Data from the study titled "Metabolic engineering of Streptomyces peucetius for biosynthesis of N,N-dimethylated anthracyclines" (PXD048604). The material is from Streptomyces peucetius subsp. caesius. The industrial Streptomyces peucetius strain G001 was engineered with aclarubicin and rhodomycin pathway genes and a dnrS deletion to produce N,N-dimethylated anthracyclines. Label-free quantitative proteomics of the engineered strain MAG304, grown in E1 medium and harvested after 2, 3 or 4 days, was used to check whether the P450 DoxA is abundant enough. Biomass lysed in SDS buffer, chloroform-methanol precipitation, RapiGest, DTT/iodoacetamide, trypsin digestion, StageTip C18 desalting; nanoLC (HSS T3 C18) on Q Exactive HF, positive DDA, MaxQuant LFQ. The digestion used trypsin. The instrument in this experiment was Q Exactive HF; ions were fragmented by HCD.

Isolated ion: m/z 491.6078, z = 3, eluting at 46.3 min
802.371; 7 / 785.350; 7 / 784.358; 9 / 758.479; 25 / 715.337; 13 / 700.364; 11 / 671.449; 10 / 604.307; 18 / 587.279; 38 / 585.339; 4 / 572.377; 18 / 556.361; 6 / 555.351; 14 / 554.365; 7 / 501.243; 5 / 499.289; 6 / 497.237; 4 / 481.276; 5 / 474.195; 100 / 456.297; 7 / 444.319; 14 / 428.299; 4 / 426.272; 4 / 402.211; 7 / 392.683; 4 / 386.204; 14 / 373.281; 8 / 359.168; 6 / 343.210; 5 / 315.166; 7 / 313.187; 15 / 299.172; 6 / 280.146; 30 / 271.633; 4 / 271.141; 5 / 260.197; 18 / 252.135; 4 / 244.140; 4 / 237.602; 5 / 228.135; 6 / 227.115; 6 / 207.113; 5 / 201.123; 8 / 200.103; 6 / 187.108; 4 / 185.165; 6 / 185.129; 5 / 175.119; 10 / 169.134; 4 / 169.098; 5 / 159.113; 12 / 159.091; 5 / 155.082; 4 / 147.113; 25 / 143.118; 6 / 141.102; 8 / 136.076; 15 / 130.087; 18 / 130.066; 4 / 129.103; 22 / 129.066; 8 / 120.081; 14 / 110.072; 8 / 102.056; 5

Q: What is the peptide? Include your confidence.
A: SRDDLQSVQALLK, probability 0.99

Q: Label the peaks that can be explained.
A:
147.113 y1 +K
260.197 y2 +L
373.281 y3 +L
444.319 y4 +A
572.377 y5 +Q
671.449 y6 +V
758.479 y7 +S
244.140 b2 +SR
359.168 b3 +D
474.195 b4 +D
237.602 b4++
587.279 b5 +L
715.337 b6 +Q
802.371 b7 +S
129.103 y1-H2O
130.087 y1-NH3
555.351 y5-NH3
227.115 b2-NH3
784.358 b7-H2O
785.350 b7-NH3
392.683 b7-H2O++
159.113 internal SV-CO
169.098 internal SV-H2O
185.129 internal AL
187.108 internal SV
200.103 internal QA
228.135 internal VQ
299.172 internal VQA
313.187 internal QAL
315.166 internal QSV
386.204 internal SVQA
426.272 internal QALL

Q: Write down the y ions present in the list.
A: y1, y2, y3, y4, y5, y6 and y7.

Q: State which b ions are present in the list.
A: b2, b3, b4, b5, b6 and b7.

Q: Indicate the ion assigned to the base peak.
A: The peak at m/z 474.195 belongs to b4, i.e. the first 4 residues (SRDD), charge 1+.